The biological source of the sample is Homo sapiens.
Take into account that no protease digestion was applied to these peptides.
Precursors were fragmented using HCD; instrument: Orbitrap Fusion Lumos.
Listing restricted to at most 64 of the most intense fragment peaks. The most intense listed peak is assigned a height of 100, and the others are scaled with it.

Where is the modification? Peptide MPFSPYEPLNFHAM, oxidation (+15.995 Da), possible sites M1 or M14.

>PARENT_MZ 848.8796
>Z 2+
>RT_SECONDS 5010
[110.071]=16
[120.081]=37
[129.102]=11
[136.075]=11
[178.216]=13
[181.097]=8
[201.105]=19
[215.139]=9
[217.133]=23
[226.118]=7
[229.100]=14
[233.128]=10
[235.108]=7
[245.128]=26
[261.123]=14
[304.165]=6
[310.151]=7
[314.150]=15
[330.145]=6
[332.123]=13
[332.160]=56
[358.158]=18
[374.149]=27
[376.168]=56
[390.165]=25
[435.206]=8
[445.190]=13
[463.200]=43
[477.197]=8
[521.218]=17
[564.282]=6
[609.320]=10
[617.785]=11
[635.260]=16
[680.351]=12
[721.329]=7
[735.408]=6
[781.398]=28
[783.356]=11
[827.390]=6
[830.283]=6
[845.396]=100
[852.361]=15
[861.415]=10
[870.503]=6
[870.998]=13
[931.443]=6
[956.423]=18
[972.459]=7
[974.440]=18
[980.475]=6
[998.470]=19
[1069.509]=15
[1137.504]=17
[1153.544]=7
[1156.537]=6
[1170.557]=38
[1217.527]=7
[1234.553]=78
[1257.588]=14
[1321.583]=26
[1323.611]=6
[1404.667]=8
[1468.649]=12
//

Supporting ion data: b3+ at 376.168, y7+ at 845.396 and y10+ at 1234.553. Fit: M14, not M1. The modification is placed on M14, which gives MPFSPYEPLNFHAM(ox).

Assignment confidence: 99%
Interpreted peaks:
374.149: y3+ +HAM(ox)
521.218: y4+ +F
635.260: y5+ +N
845.396: y7+ +PL
974.440: y8+ +E
1137.504: y9+ +Y
1234.553: y10+ +P
617.785: y10++
1321.583: y11+ +S
1468.649: y12+ +F
783.356: y13++ +P
229.100: b2+ +MP
376.168: b3+ +F
463.200: b4+ +S
852.361: b7+ +PYE
1323.611: b11+
310.151: y3-CH4SO+
781.398: y7-CH4SO+
956.423: y8-H2O+
1170.557: y10-CH4SO+
1217.527: y10-NH3+
1257.588: y11-CH4SO+
358.158: b3-H2O+
445.190: b4-H2O+
201.105: a2+
435.206: a4+
217.133: int PF-CO
233.128: int PY-CO
235.108: int FS
245.128: int PF
261.123: int PY
314.150: int PFS-H2O
332.160: int PFS
390.165: int PYE
477.197: int SPYE
680.351: int PLNFHA
110.071: imm. H
120.081: imm. F
136.075: imm. Y